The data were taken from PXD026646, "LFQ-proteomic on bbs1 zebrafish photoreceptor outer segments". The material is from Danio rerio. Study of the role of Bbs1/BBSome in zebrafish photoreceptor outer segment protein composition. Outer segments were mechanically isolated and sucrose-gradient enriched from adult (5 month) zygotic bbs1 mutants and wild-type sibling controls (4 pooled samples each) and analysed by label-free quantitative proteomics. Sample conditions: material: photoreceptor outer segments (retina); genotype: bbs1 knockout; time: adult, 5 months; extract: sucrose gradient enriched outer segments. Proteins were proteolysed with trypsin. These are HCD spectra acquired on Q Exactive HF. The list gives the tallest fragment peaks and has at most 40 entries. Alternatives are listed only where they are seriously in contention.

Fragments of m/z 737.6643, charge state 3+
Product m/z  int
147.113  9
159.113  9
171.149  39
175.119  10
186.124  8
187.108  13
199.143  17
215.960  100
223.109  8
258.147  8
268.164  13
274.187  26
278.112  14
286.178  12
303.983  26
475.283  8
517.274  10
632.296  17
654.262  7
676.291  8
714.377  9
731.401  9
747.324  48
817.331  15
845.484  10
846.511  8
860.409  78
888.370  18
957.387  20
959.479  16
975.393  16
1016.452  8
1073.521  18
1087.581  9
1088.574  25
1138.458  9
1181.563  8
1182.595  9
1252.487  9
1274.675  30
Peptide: MHGVDNYASYNVLDDQDVR (confidence 99%)
Modified residues: none | Formula: C93H139N27O34S | Stretches of unproven order: M1-N6, Q16-D17
Matched peaks:
175.119,y1
274.187,y2
517.274,y4
632.296,y5
747.324,y6
860.409,y7
959.479,y8
1073.521,y9
654.262,b6
817.331,b7
888.370,b8
975.393,b9
1138.458,b10
1252.487,b11
676.291,b12^2+
957.387,b9-H2O
278.112,internal NY